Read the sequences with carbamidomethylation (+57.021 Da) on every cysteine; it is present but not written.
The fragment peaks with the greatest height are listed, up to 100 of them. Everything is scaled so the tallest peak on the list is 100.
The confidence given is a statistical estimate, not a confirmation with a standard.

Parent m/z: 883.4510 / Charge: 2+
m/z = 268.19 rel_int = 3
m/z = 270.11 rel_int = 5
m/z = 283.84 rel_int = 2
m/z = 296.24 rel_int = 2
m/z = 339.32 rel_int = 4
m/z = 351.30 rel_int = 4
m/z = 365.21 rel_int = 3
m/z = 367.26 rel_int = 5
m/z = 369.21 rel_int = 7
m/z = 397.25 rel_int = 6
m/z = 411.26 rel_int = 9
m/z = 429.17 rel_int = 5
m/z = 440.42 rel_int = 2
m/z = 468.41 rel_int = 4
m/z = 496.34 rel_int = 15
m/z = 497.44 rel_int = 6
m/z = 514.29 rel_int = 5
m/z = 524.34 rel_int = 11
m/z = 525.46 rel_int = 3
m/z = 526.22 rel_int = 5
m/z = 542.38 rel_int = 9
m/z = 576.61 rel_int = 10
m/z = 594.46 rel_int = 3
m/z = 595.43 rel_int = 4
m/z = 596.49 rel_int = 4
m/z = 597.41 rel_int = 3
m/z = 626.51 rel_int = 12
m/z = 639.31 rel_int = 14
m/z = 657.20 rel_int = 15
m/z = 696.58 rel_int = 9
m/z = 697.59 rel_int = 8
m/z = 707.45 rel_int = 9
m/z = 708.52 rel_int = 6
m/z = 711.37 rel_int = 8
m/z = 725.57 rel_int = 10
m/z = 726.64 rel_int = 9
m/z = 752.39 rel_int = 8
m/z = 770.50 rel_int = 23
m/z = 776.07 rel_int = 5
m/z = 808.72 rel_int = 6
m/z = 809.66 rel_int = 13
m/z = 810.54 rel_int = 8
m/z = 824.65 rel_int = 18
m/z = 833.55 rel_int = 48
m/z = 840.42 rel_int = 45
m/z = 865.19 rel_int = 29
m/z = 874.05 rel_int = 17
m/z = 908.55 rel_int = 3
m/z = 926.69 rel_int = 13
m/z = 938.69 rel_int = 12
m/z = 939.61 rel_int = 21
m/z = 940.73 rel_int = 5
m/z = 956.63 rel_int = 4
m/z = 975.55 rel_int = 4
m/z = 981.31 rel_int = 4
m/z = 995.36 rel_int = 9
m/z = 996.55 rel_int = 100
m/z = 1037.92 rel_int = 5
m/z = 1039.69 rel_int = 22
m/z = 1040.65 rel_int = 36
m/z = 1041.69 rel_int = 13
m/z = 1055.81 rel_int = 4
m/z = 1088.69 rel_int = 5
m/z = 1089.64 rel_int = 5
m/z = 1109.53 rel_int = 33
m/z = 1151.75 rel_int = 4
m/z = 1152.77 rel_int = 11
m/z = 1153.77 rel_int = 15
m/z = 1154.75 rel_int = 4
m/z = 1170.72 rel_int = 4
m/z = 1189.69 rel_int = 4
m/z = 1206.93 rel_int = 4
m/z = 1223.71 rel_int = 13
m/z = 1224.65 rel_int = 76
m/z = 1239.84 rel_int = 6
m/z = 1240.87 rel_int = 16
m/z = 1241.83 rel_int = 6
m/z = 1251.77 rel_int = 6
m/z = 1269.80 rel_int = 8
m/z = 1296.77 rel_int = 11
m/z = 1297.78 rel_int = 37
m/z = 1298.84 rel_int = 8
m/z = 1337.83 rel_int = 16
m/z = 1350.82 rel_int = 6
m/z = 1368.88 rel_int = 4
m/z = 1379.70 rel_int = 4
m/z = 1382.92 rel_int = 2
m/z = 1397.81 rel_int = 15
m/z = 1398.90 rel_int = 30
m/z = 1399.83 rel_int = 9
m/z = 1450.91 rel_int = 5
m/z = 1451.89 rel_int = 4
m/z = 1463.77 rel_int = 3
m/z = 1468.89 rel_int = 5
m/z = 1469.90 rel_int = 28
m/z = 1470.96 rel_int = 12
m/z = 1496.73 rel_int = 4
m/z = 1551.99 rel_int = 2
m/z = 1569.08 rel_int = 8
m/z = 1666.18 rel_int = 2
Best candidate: EGELIDLGVENDIVDK[Label:13C(6)15N(2)]
Match confidence: 0.99
Modified residues: a heavy SILAC label on K16
Formula: C69[13C]6H124N16[15N]2O30
Calculated mass: 1764.8873 Da
Cleavages seen: 10 of 15
Organism: Staphylococcus aureus
Ions assigned: y2 270.11; y3-H2O 351.30; y3 369.21; b4-H2O 411.26; b4 429.17; a5 514.29; b5-H2O 524.34; b5-H2O iso1 525.46; b5 542.38; b6-H2O 639.31; b6 657.20; y6 711.37; b7-H2O 752.39; b7 770.50; y7 840.42; b9-H2O 908.55; b9 926.69; y8 939.61; y8 iso1 940.73; y9 996.55; y10 1109.53; b11-H2O 1151.75; y11 1224.65; y12 1337.83; b13-H2O 1379.70; b13 1397.81; y13 1450.91; y13 iso1 1451.89; a14 1468.89; b14 1496.73

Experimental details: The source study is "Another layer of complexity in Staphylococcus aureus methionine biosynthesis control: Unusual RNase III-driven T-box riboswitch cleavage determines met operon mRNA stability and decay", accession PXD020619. The sample was taken from Staphylococcus aureus subsp. aureus str. Newman. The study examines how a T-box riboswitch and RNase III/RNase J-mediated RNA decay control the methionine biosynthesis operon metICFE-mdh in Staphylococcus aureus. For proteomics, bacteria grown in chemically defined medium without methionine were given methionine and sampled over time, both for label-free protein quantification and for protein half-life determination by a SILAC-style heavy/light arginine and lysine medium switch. Recorded for this sample: strain: Newman; material: cells; medium: chemically defined medium without methionine; treatment: methionine addition after methionine deprivation; dose: 10 mM methionine. Protease used: trypsin. Fragment m/z values are accurate only to about 0.5.